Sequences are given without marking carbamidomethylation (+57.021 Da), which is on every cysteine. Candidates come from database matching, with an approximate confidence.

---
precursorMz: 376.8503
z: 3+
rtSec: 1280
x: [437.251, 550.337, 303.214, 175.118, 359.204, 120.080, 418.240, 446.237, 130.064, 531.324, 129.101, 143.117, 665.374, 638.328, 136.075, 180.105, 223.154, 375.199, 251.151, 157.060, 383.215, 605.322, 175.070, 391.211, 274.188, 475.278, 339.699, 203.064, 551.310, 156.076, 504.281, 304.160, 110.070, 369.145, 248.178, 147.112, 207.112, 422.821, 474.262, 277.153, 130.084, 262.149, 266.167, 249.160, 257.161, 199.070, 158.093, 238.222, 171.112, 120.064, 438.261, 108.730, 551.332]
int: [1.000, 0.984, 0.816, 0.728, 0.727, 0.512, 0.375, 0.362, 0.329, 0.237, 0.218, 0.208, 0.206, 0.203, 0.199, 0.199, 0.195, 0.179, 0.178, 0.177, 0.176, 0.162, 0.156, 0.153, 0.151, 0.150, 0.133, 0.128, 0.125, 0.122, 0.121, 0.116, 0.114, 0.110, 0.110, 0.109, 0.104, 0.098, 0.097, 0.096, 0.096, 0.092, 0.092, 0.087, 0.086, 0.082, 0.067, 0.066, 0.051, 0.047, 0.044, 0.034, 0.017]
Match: M[+15.9949]DTSFIDKR
Certainty: 99%
Mods: oxidation on M1; Molecular formula: C47H77N13O17S; Precursor error: +0.9 ppm; Share of listed intensity explained: 30%; Bonds covered: 6 of 8; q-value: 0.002; Protein: RE70333p (cg1316, Q9VZE4); Neutral mass: 1127.529 Da
Peak labels: {"y(1)": 175.118, "y(2)": 303.214, "y(3)": 418.240, "y(4)": 531.324, "y(4)++": 266.167, "y(5)++": 339.699, "y(6)++": 383.215, "y(1)-NH3": 158.093, "y(4)-H2O++": 257.161, "b(2)-CH4SO": 199.070, "FIDK internal": 504.281, "immonium F": 120.080}

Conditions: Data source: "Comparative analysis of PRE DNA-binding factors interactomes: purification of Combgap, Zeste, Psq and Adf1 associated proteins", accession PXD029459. The sample material stems from Drosophila melanogaster. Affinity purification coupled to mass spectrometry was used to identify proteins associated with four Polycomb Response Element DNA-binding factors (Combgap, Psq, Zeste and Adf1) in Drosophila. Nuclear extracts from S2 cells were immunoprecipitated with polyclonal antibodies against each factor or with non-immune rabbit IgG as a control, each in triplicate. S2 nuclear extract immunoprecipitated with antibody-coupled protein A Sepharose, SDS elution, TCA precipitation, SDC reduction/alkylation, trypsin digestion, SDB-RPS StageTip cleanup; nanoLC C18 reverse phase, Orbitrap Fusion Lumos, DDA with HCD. Sample details: strain: S2 cells; material: nuclear extract; extract: immunoprecipitation eluate. Digestion of the proteins employed trypsin. The mass spectrometer used for acquisition was Orbitrap Fusion Lumos.